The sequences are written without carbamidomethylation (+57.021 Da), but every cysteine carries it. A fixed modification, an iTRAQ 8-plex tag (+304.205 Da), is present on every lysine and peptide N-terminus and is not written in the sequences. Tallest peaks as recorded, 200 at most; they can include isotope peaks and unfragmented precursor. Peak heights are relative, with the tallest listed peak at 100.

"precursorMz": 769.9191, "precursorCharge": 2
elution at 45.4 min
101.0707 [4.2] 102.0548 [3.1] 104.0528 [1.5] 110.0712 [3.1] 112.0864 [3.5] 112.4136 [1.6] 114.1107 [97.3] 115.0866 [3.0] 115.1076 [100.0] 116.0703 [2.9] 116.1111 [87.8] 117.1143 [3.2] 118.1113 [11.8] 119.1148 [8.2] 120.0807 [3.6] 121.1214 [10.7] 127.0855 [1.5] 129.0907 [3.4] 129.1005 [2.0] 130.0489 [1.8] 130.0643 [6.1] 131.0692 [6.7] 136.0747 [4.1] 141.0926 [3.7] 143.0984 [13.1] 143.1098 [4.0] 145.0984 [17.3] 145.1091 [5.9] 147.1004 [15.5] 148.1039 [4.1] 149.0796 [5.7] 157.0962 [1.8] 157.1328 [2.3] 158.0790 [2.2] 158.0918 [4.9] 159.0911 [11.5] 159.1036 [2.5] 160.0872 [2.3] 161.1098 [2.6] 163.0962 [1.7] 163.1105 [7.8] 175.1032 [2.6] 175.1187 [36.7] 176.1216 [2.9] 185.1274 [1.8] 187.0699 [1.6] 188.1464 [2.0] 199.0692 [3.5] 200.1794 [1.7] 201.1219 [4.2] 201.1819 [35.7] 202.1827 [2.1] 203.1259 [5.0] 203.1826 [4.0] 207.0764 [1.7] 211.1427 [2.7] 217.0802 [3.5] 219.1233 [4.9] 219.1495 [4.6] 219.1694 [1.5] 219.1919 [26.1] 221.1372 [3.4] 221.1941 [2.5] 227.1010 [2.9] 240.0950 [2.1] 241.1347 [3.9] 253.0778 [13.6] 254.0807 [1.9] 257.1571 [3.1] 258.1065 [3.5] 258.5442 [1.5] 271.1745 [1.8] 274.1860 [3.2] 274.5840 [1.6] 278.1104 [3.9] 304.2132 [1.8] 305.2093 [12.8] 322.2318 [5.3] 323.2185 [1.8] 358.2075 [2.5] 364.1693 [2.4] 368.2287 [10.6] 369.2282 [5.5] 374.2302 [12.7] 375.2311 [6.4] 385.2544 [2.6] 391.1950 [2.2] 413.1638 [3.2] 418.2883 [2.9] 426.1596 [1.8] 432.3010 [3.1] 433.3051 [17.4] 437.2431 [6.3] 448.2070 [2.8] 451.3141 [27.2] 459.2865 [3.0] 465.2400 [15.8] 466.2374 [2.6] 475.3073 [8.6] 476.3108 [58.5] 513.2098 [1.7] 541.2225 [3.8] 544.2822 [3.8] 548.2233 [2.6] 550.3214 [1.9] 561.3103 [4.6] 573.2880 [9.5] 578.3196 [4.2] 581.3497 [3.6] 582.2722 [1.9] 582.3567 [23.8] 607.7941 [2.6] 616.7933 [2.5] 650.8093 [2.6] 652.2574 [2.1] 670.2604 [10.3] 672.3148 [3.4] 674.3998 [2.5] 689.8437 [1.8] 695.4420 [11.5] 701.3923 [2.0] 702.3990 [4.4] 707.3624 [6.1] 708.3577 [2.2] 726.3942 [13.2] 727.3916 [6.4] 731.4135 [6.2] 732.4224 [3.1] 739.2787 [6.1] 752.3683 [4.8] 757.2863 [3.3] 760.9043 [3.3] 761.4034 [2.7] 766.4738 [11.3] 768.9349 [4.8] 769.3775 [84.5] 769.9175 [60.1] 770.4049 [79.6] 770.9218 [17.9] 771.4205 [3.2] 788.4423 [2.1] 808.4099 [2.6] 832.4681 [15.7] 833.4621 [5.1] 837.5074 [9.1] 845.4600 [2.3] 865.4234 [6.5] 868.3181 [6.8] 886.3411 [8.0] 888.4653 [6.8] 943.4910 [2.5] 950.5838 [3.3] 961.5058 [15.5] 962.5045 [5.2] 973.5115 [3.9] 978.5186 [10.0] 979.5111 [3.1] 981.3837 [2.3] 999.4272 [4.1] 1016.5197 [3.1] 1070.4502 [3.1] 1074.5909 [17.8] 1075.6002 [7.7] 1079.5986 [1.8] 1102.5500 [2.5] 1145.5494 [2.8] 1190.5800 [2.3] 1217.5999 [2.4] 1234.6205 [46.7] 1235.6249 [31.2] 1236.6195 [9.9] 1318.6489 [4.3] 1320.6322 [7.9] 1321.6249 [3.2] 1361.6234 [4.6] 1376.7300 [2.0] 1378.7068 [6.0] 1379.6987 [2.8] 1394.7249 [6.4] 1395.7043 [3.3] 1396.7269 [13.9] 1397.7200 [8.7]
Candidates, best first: {"CIETGLWTVR": "firm, 99%"}
Modifications: only the fixed ones; Calculated monoisotopic mass: 1537.8230 Da; Precursor error: +0.5 ppm; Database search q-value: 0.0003; Residues whose order the peaks leave open: W7-T8
Assignments:
  115.1076 reporter ion
  114.1107 reporter ion
  116.1111 reporter ion
  769.9175 precursor^2
  175.1187 y(1)
  1074.5909 y(9)
  465.2400 b(1)
  832.4681 y(7)
  961.5058 y(8)
  305.2093 whole tag
  118.1113 reporter ion
  159.0911 imm. W
  121.1214 reporter ion
  978.5186 b(6)
  119.1148 reporter ion
  1075.6002 y(9) iso1
  865.4234 b(5)
  437.2431 a(1)
  731.4135 y(6)
  707.3624 b(3)
  962.5045 y(8) iso1
  158.0918 y(1)-NH3
  561.3103 y(4)
  578.3196 b(2)
  544.2822 y(4)-NH3
  112.0864 imm. R-NH3
  760.9043 precursor-H2O^2
  117.1143 reporter ion
  274.1860 y(2)
  102.0548 imm. E
  732.4224 y(6) iso1
  257.1571 y(2)-NH3
  176.1216 y(1) iso1
  761.4034 precursor-H2O^2 iso1
  808.4099 b(4)
  943.4910 y(8)-H2O
  358.2075 y(3)-NH3
  674.3998 y(5)
  550.3214 a(2)

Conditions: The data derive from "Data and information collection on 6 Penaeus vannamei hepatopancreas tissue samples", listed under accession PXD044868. The specimen is from Penaeus vannamei. Sample conditions: material: hepatopancreas; treatment: white spot syndrome virus infection; time: 12 h post infection. Cleavage enzyme: trypsin. The instrument in this experiment was Q Exactive HF.